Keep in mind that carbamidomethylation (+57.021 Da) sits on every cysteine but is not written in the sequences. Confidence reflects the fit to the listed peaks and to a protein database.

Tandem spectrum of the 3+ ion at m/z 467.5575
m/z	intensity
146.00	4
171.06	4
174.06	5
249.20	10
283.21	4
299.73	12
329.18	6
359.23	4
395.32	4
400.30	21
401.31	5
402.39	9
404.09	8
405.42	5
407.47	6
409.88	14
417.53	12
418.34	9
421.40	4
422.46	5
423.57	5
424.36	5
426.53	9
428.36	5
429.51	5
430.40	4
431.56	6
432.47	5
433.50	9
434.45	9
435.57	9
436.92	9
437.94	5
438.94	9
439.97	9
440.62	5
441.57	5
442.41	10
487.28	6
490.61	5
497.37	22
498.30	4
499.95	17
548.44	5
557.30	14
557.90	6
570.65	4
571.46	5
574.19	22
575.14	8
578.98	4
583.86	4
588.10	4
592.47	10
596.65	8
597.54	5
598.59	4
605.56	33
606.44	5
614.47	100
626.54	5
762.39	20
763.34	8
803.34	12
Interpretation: [Acetyl]-MNDDRETPPKR, 99%
Mods: acetylation on the N-terminus | Formula: C56H93N19O21S | Monoisotopic mass: 1399.6514 Da | Mass error: -0.5 ppm | Share of listed intensity explained: 49% | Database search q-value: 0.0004 | From protein: Phospholipid-transporting ATPase DRS2 (DRS2, P39524) | Location: 1-11 | Taxon: Saccharomyces cerevisiae | Neutral mass: 1399.651 Da | Order not shown by the fragments: R5-E6, P9-R11
Fragment assignments:
ion	m/z
y10^2+	614.47
y10-H2O^2+ or b10-NH3^2+	605.56
y4	497.37
y3	400.30
y8^2+	499.95
y9^2+	557.30
b10^3+ or y10^3+	409.88
y5^2+	299.73
b6	803.34
y4^2+	249.20
y7^2+	442.41
b6^2+	402.39
y7-H2O^2+	433.50
y3 M+1	401.31
b1	174.06
y4 M+1	498.30
a1	146.00

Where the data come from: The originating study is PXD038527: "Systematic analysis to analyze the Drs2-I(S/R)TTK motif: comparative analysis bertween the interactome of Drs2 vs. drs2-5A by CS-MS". Sample: Saccharomyces cerevisiae. Sample details: material: cells; treatment: DSSO crosslinking 2.5 mM; extract: GFP-Trap pull-down. The digest was prepared with trypsin. Instrument: LTQ Orbitrap Velos; fragmentation: CID. Fragment tolerance: 0.5 m/z.